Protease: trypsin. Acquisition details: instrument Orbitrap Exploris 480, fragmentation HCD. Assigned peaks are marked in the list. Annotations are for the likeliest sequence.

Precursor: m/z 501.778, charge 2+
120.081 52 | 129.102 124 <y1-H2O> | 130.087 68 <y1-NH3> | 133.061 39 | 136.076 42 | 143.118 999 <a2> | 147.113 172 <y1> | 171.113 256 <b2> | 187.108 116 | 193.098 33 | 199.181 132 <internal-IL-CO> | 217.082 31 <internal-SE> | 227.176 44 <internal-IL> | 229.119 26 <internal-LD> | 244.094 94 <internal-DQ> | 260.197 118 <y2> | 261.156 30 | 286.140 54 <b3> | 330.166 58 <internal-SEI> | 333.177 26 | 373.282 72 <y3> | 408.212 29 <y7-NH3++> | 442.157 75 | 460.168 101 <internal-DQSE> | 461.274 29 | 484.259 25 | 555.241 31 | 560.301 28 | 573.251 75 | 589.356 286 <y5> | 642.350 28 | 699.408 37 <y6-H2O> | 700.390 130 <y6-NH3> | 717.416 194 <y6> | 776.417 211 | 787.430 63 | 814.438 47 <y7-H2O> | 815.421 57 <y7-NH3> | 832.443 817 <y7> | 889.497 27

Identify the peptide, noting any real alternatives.
  GLDQSEILK (confidence 0.99)

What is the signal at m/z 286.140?
Assignment for m/z 286.140: b3, i.e. the first 3 residues (GLD), charge 1+.

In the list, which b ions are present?
b2 and b3.

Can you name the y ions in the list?
y1, y2, y3, y5, y6 and y7.

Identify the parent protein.
Phosphoenolpyruvate synthase (ppsA, Q6LY97, Methanococcus maripaludis), residues 572 to 580.